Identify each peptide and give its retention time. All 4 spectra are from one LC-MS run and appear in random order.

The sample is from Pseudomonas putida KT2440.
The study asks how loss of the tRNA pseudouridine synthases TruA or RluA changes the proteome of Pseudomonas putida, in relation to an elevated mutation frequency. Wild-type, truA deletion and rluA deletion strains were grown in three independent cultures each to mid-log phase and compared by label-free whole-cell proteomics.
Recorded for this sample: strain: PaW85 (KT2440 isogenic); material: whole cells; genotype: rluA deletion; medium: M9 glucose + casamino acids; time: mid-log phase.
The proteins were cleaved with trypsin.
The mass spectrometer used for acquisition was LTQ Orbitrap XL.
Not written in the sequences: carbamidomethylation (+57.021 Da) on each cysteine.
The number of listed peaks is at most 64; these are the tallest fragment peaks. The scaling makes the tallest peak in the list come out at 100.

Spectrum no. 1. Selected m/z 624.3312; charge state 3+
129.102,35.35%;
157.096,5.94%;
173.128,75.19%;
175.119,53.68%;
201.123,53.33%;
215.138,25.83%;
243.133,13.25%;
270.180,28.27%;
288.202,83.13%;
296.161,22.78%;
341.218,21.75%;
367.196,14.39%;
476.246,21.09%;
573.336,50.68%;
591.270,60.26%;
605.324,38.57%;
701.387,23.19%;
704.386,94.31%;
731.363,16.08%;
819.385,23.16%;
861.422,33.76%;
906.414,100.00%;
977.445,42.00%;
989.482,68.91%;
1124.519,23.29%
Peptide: GVLAIEWLGACQGLDLR, 99%
Ions assigned: a(2) 129.10, b(2) 157.10, y(1) 175.12, b(3) 270.18, y(2) 288.20, b(4) 341.22, y(5) 573.34, y(16)(3+) 605.32, y(6) 701.39, y(7) 861.42, y(9) 989.48
Recorded at 236.2 min

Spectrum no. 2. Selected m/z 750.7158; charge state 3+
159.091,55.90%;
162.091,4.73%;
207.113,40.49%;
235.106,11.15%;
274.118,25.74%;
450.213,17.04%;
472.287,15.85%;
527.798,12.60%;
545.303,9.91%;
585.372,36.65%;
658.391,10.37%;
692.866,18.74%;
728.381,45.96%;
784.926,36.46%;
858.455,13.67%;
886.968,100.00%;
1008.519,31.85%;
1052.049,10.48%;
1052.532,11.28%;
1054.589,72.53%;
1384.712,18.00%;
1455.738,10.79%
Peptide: FSGWGFIAGSWPKEDLPLSR, 99%
Ions assigned: immonium W 159.09, a(2) 207.11, b(2) 235.11, b(3)-H2O 274.12, y(4) 472.29, y(9)(2+) 527.80, y(5) 585.37, y(12)(2+) 692.87, y(13)(2+) 728.38, y(14)(2+) 784.93, y(15)(2+) 858.46, y(16)(2+) 886.97, y(18)(2+) 1008.52, y(19)(2+) 1052.05, y(9) 1054.59, y(12) 1384.71, y(13) 1455.74
Recorded at 223.9 min

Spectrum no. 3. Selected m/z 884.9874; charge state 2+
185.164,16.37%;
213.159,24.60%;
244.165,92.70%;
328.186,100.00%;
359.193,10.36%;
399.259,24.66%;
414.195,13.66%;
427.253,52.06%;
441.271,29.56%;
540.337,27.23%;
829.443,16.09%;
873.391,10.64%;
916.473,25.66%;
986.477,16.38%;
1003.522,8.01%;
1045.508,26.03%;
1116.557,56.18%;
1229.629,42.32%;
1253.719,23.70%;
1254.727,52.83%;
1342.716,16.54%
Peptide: VLDVILAESGTQALDPK, 99%
Ions assigned: a(2) 185.16, b(2) 213.16, y(2) 244.17, b(3) 328.19, y(3) 359.19, a(4) 399.26, b(4) 427.25, LDVI internal 441.27, b(5) 540.34, y(8) 829.44, y(9) 916.47, y(10) 1045.51, y(11) 1116.56, y(12) 1229.63, y(13) 1342.72
Recorded at 175.7 min

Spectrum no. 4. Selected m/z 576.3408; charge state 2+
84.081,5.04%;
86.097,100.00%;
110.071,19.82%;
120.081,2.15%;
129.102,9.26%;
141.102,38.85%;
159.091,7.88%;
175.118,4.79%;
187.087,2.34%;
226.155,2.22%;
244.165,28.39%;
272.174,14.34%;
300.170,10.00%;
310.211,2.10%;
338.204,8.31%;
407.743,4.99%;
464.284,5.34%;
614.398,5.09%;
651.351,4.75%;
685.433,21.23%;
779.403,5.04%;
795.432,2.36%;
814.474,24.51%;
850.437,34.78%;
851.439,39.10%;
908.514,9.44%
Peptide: (-17.03)-QLIEATRLPK, 99%
Ions assigned: immonium K-NH3 84.08, immonium L/I 86.10, y(1)-H2O 129.10, y(2)-H2O 226.16, y(2) 244.17, a(3) 310.21, b(3) 338.20, y(7)(2+) 407.74, y(8)(2+) 464.28, y(5) 614.40, y(6) 685.43, b(7) 795.43, y(7) 814.47, b(8) 908.51
Recorded at 132.9 min